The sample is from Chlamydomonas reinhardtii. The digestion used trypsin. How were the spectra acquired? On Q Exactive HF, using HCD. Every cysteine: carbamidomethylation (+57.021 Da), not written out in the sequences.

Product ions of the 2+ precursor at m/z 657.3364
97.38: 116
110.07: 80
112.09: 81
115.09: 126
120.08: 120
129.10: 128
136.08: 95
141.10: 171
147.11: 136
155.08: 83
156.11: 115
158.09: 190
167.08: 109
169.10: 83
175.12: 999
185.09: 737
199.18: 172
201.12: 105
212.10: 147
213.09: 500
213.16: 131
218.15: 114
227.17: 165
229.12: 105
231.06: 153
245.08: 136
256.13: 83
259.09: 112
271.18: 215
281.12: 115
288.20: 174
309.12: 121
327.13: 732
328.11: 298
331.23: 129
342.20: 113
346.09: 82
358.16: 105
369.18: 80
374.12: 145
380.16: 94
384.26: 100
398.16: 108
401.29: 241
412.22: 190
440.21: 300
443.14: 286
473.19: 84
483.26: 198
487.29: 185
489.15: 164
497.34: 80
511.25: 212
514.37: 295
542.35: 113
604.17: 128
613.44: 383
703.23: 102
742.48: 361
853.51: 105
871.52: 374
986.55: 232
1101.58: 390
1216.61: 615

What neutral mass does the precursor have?
It is 1312.658 Da, since (m/z − 1.00728) × 2 gives that value.

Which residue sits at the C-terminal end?
Residue: arginine (R).

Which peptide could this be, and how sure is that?
1. PDDDEEVLLLR (99%)

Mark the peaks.
* 175.12 = y1
* 288.20 = y2
* 401.29 = y3
* 514.37 = y4
* 613.44 = y5
* 742.48 = y6
* 871.52 = y7
* 986.55 = y8
* 1101.58 = y9
* 1216.61 = y10
* 213.09 = b2
* 328.11 = b3
* 443.14 = b4
* 158.09 = y1-NH3
* 271.18 = y2-NH3
* 384.26 = y3-NH3
* 497.34 = y4-NH3
* 853.51 = y7-H2O
* 185.09 = a2
* 199.18 = int(LL-CO)
* 201.12 = int(EV-CO)
* 213.16 = int(VL)
* 227.17 = int(LL)
* 229.12 = int(EV)
* 231.06 = int(DD)
* 245.08 = int(DE)
* 259.09 = int(EE)
* 342.20 = int(EVL)
* 346.09 = int(DDD)
* 358.16 = int(EEV)
* 374.12 = int(DEE)
* 473.19 = int(DEEV)
* 489.15 = int(DDEE)
* 112.09 = immonium R-NH3

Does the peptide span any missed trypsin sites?
Missed sites: 0.

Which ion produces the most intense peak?
The peak at m/z 175.12 is assigned to y1, which represents the last residue (R), charge 1+.

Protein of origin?
Uncharacterized protein (CHLRE_09g392282v5, A0A2K3DE97), residues 1677 to 1687.